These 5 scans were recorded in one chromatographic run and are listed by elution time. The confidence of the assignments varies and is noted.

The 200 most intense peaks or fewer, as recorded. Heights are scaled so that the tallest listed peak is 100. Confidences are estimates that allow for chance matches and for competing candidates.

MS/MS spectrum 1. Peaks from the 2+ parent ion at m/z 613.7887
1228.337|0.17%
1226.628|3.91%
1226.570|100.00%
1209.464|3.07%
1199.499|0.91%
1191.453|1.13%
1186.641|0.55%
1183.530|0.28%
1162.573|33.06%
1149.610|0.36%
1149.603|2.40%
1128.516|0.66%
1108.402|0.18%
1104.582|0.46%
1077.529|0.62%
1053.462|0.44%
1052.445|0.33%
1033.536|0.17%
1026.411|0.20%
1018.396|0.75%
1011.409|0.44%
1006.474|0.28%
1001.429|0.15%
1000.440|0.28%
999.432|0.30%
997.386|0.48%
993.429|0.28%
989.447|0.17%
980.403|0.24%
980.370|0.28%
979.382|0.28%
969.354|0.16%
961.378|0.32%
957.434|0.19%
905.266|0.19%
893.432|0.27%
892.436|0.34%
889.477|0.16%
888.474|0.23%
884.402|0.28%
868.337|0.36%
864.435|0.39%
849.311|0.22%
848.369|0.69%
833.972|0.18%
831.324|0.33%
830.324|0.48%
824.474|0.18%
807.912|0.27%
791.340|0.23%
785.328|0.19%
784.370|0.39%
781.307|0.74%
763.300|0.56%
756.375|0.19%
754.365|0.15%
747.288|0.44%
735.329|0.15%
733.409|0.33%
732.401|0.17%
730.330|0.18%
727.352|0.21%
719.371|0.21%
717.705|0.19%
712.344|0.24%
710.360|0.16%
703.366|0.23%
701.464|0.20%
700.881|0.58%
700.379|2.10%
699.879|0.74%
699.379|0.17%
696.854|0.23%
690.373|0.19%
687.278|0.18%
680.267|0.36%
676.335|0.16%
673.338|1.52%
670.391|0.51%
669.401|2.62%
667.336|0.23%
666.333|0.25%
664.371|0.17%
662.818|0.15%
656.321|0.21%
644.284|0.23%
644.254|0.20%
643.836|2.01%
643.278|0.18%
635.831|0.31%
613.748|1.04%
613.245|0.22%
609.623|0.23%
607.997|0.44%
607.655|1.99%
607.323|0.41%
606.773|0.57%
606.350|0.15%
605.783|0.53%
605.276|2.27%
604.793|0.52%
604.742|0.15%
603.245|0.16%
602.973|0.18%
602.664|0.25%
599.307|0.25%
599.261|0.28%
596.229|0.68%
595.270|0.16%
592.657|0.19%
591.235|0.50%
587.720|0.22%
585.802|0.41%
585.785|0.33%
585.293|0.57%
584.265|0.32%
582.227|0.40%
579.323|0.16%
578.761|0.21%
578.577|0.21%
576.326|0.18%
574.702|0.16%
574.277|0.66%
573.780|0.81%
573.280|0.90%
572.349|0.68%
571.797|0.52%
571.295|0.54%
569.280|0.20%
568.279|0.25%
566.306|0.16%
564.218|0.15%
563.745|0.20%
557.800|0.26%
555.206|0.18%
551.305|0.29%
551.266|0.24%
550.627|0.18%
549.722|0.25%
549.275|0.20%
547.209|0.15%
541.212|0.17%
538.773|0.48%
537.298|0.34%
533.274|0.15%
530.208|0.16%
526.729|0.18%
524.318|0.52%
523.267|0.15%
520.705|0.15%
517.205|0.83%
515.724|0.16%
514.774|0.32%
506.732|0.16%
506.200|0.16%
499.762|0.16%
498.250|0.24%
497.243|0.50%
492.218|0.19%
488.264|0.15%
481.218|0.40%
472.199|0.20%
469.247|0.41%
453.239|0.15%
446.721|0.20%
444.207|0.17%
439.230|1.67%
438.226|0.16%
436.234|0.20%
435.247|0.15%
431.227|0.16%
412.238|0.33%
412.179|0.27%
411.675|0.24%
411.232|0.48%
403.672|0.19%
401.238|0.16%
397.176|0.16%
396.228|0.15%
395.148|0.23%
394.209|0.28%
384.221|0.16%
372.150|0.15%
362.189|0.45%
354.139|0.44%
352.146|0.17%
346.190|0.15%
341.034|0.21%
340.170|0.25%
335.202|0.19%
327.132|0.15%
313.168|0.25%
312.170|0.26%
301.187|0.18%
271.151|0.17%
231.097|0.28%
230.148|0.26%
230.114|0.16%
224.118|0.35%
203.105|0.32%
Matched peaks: 436.234 = y4+, 730.330 = y6+, 271.151 = b2+, 497.243 = b4+, 644.284 = b5+, 791.340 = b6+, 848.369 = b7+, 1052.445 = b9+, 526.729 = b9++, 362.189 = y3-NH3+, 666.333 = y6-CH4SO+, 892.436 = y8-CH4SO+, 1006.474 = y9-CH4SO+, 1053.462 = y9-NH3+, 727.352 = b6-CH4SO+, 784.370 = b7-CH4SO+, 604.793 = prec-H2O++, 605.276 = prec-NH3++, 1226.570 = prec+, 498.250 = b4+ iso1, 893.432 = y8-CH4SO+ iso1
Call: RNPEM(+15.99)FGFGR
Assignment confidence: 60%

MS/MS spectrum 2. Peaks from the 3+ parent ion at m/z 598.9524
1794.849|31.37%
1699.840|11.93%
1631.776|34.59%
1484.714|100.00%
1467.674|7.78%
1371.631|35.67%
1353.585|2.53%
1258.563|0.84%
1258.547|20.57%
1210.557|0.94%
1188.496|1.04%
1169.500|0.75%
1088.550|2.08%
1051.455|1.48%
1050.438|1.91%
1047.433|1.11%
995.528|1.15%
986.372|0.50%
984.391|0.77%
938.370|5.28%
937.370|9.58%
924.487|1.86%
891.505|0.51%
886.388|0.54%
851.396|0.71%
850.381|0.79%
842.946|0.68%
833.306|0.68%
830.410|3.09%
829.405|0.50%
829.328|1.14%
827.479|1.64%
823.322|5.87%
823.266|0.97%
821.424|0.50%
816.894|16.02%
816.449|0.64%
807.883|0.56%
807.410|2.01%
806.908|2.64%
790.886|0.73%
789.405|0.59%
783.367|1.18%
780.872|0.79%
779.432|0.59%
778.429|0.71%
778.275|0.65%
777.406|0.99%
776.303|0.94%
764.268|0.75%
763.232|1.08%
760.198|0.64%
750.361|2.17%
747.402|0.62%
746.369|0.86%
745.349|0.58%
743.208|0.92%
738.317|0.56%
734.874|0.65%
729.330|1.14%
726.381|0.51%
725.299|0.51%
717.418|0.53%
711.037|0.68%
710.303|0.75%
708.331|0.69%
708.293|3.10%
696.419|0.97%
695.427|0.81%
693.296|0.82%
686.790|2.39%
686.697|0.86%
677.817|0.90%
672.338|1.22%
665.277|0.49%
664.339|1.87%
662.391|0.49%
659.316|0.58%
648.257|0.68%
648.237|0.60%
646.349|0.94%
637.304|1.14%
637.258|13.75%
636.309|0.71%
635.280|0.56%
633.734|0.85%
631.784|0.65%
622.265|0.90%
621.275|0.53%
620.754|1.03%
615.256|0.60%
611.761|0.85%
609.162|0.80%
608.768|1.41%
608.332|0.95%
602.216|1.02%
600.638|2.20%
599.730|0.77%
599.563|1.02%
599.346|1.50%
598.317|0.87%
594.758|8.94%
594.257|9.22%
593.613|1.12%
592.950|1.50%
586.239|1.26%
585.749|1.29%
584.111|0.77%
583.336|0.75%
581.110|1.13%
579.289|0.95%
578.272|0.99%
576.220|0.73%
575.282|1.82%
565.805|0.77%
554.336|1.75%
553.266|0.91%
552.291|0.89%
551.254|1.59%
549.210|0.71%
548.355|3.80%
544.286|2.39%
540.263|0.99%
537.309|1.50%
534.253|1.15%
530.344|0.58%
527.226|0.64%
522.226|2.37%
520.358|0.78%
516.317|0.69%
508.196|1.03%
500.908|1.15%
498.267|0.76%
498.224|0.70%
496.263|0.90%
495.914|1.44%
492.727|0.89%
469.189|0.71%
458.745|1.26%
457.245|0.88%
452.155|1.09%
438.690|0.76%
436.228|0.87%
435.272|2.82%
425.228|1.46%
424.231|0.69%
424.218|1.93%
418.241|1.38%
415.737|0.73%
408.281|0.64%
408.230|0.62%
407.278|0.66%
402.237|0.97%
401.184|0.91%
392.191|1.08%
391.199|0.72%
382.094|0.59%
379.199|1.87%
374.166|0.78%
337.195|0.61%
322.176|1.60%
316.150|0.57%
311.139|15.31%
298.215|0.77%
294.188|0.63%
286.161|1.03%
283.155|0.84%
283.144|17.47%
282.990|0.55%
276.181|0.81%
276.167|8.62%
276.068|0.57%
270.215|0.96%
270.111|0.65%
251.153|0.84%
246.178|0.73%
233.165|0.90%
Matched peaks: 276.167 = y2+, 391.199 = y3+, 522.226 = y4+, 637.258 = y5+, 708.293 = y6+, 823.322 = y7+, 937.370 = y8+, 469.189 = y8++, 1050.438 = y9+, 594.257 = y10++, 1258.547 = y11+, 1371.631 = y12+, 1484.714 = y13+, 1631.776 = y14+, 311.139 = b2+, 424.218 = b3+, 537.309 = b4+, 608.332 = b5+, 544.286 = b9++, 637.304 = b11++, 374.166 = y3-NH3+, 1169.500 = y10-H2O+, 585.749 = y10-NH3++, 621.275 = y11-NH3++, 677.817 = y12-NH3++, 1467.674 = y13-NH3+, 807.883 = y14-NH3++, 283.144 = a2+, 592.950 = prec-H2O+++, 1794.849 = prec+, 435.272 = int(ILAH), 436.228 = int(AHLN), 594.758 = y10++ iso1, 938.370 = y8+ iso1
Call: YFILAHLNDADMDTR
Assignment confidence: 99%
PTMs: none
Mass error: -2.9 ppm
Matched intensity: 68%
Source protein: L-fucose transporter (Amuc_1833, B2UN40)
Protein positions: 167-181
Residues whose order the peaks leave open: T14-R15

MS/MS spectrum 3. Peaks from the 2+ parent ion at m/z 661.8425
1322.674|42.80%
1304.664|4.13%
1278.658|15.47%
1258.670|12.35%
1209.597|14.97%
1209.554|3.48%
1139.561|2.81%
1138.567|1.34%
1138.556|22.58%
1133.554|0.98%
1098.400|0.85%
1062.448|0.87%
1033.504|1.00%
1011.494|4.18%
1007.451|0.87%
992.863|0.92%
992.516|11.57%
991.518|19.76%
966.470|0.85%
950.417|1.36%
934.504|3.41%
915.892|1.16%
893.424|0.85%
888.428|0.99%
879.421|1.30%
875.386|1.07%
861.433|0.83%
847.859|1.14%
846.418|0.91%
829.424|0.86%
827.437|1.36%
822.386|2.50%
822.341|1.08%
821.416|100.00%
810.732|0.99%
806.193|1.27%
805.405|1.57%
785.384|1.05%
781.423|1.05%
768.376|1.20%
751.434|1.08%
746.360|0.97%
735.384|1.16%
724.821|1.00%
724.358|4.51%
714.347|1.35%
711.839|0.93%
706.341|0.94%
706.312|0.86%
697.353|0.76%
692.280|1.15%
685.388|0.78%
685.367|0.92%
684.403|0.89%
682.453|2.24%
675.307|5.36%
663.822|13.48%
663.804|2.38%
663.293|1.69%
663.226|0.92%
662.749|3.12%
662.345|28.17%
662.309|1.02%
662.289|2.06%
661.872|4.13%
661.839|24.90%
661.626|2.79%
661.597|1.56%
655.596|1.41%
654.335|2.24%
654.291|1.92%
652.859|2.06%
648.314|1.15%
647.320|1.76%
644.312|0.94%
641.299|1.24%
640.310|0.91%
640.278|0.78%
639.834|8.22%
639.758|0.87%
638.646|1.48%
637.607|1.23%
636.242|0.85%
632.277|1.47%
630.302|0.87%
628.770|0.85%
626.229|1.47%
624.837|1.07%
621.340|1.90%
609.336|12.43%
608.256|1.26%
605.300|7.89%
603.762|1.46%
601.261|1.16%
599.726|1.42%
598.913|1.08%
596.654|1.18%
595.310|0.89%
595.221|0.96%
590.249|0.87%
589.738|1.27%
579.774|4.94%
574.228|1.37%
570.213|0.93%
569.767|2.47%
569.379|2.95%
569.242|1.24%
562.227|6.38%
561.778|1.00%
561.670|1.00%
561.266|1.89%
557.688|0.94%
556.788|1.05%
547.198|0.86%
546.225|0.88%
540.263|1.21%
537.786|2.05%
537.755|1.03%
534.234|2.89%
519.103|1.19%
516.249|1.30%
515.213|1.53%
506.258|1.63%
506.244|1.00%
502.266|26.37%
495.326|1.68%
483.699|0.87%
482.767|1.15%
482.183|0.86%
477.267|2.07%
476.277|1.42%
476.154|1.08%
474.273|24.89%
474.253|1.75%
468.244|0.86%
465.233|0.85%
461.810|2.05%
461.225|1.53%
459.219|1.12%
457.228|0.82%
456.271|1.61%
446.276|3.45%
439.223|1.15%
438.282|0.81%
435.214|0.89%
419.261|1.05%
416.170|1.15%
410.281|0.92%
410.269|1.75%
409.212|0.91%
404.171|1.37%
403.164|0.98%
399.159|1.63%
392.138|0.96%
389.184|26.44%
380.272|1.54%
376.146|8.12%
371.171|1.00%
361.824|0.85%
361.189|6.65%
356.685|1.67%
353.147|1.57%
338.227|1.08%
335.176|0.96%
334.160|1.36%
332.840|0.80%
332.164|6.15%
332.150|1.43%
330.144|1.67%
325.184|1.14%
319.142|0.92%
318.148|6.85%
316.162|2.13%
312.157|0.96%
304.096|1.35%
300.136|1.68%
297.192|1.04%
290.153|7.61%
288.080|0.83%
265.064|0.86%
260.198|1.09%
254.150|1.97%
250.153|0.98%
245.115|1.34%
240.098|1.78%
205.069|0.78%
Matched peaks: 260.198 = y2+, 446.276 = y3+, 609.336 = y4+, 724.358 = y5+, 821.416 = y6+, 934.504 = y7+, 991.518 = y8+, 1138.556 = y9+, 1209.597 = y10+, 605.300 = y10++, 332.164 = b3+, 389.184 = b4+, 502.266 = b5+, 714.347 = b7+, 706.341 = y5-H2O+, 561.266 = y9-NH3++, 325.184 = b4-CH4SO+, 371.171 = b4-H2O+, 361.189 = a4+, 474.273 = a5+, 661.839 = prec++, 1322.674 = prec+, 318.148 = int(M(+15.99)GI), 376.146 = int(PDY), 562.227 = int(PDYW), 675.307 = int(PDYWI), 992.516 = y8+ iso1, 1139.561 = y9+ iso1
Call: LAM(+15.99)GIPDYWIK
Assignment confidence: 99%
PTMs: oxidation on M3
Mass error: -2.7 ppm
Matched intensity: 57%
Source protein: 1,4-alpha-glucan branching enzyme (Amuc_1751, B2UML3)
Protein positions: 409-419
Residues whose order the peaks leave open: I10-K11

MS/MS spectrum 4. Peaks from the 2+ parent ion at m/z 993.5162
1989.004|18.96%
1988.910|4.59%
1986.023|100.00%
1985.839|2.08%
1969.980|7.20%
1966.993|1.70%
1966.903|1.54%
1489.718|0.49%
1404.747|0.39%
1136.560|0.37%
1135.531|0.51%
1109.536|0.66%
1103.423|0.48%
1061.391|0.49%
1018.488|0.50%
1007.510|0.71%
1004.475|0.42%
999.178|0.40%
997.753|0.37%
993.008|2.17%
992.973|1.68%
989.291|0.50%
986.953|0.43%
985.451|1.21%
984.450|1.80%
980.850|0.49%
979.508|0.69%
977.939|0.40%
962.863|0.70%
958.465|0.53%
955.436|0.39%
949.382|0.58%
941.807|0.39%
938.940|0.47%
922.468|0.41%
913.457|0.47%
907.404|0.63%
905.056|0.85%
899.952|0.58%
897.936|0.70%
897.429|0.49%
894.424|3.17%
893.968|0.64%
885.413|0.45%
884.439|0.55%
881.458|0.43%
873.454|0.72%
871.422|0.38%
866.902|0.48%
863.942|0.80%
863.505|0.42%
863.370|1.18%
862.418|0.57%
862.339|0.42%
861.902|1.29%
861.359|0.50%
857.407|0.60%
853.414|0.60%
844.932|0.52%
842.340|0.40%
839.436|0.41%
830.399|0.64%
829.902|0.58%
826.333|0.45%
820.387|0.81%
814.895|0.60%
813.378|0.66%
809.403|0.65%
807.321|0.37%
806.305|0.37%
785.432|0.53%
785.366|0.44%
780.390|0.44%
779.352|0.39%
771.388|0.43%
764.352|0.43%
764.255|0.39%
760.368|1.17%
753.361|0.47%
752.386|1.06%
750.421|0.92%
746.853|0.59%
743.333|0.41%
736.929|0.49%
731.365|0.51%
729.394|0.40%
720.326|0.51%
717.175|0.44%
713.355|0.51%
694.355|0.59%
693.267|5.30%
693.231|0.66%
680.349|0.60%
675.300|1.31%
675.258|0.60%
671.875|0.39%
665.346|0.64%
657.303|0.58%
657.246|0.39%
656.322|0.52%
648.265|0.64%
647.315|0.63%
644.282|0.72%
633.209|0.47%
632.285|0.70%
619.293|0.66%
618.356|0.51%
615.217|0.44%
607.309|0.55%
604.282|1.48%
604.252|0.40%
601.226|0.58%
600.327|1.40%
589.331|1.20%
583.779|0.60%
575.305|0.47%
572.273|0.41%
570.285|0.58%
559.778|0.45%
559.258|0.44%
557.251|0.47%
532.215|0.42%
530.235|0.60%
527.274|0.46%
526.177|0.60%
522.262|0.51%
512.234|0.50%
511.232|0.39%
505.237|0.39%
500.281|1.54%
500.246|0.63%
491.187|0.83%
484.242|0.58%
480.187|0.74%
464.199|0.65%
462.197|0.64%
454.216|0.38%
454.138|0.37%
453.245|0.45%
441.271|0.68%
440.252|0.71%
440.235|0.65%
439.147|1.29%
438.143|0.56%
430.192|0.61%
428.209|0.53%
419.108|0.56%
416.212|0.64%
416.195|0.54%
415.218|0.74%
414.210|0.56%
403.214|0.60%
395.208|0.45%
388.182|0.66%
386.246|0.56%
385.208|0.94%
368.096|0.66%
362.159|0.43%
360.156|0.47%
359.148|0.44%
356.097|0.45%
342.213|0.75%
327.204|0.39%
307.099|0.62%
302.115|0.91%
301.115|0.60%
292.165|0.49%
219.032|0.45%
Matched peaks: 589.331 = y5+, 752.386 = y6+, 979.508 = y8+, 671.875 = y11++, 785.432 = y13++, 644.282 = b6+, 894.424 = b8+, 1007.510 = b9+, 512.234 = b5-H2O+, 559.778 = b10-NH3++, 1986.023 = prec+
Call: AEDTLNHLIQVYNQISK
Assignment confidence: 60%

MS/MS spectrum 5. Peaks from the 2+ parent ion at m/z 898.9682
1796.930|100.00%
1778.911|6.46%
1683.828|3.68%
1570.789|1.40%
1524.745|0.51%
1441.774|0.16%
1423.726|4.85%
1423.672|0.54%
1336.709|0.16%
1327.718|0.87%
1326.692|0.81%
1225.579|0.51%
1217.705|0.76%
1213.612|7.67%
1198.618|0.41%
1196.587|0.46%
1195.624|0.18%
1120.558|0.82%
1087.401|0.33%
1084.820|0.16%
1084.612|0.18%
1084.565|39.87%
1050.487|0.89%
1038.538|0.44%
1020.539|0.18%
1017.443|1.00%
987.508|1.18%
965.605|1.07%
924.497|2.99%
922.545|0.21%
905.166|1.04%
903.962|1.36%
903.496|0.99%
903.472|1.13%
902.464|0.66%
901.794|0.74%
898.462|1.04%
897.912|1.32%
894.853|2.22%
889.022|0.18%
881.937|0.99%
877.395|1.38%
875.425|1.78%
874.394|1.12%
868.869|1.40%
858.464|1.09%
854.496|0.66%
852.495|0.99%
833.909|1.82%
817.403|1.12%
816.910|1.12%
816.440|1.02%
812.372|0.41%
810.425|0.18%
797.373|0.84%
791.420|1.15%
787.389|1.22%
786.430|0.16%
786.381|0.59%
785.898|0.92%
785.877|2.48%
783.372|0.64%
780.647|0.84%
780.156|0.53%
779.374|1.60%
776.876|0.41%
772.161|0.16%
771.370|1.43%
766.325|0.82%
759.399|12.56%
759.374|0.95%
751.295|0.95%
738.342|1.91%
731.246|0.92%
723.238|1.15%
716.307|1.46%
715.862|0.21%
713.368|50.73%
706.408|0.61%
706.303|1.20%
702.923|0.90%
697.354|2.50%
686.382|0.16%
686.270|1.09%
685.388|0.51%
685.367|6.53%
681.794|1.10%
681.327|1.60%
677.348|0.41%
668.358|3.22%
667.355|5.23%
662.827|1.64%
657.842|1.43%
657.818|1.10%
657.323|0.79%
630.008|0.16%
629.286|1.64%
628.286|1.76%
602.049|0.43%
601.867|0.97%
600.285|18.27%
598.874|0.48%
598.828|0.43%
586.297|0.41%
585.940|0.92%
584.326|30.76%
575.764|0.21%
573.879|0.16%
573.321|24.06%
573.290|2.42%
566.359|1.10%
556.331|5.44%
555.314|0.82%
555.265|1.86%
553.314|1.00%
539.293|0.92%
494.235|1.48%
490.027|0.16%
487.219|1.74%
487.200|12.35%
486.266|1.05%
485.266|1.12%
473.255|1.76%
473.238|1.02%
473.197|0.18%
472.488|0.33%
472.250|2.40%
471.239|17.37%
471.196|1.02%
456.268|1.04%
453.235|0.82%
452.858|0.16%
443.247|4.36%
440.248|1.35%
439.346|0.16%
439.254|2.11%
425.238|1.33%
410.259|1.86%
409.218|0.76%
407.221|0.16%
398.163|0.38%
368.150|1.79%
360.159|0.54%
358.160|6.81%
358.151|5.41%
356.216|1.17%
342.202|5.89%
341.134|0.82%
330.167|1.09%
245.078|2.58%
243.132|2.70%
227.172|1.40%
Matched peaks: 573.321 = y5+, 759.399 = y6+, 987.508 = y8+, 1084.565 = y9+, 1213.612 = y10+, 1326.692 = y11+, 1570.789 = y13+, 785.877 = y13++, 1683.828 = y14+, 227.172 = b2+, 342.202 = b3+, 471.239 = b4+, 584.326 = b5+, 713.368 = b6+, 810.425 = b7+, 1038.538 = b9+, 555.314 = y5-H2O+, 1196.587 = y10-NH3+, 776.876 = y13-H2O++, 833.909 = y14-NH3++, 453.235 = b4-H2O+, 1020.539 = b9-H2O+, 443.247 = a4+, 556.331 = a5+, 1796.930 = prec+, 243.132 = int(EL), 330.167 = int(ESI), 358.160 = int(IDE), 487.200 = int(DELE), 738.342 = int(PLDWPE), 786.381 = y13++ iso1
Call: LIDELEPLDWPESIK
Assignment confidence: 99%
PTMs: none
Mass error: -1.4 ppm
Matched intensity: 68%
Source protein: Leucine--tRNA ligase (leuS, B2UM29)
Protein positions: 238-252
Residues whose order the peaks leave open: L8-D9, P11-K15

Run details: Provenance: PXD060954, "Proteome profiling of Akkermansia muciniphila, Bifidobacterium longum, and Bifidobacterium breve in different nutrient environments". The sample was prepared from Akkermansia muciniphila ATCC BAA-835. Sample details: strain: ATCC BAA-835; treatment: monoculture; medium: BHI base medium; material: cell pellet; time: 24 h. The sample was digested using trypsin. These spectra were measured on timsTOF Pro.